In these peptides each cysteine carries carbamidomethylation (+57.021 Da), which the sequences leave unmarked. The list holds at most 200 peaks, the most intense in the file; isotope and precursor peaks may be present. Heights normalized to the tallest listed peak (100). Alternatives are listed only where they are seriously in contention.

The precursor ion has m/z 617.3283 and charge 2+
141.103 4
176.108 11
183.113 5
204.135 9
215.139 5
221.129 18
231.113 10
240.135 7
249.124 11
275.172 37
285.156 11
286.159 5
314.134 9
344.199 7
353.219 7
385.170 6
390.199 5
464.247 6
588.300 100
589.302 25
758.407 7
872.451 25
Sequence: not identified
Neutral mass: 1232.642 Da

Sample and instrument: Source organism: Mus musculus. Conditions of this sample: material: soleus muscle fiber sarcoplasm, laser-microdissected; extract: tryptic digest. The enzyme used for digestion was trypsin. The peptides were measured on Q Exactive.